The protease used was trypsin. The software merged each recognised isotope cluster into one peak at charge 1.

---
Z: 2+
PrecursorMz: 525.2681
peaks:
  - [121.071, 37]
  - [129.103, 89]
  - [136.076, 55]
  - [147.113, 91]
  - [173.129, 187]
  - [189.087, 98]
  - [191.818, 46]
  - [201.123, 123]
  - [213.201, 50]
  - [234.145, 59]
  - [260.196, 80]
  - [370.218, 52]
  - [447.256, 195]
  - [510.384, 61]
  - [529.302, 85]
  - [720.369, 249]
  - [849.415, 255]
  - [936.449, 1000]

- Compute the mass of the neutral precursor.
  Take the m/z, subtract 1.00728, multiply what remains by 2, and you get 1048.522 Da.

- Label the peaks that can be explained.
  936.45 y8
849.42 y7
720.37 y6
447.26 y4
173.13 a2
201.12 b2
147.11 y1
129.10 y1-H2O
234.15 y2

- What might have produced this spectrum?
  {"LSEC(cam)INVSK": "99%"}

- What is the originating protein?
  Glomulin-like isoform X1 (LOC113496685, A0A7E5VU51, Trichoplusia ni), residues 567 to 575.

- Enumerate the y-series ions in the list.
  y1, y2, y4, y6, y7 and y8.

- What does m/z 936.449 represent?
  That peak, m/z 936.449, is y8: the last 8 residues (SECINVSK), charge 1+.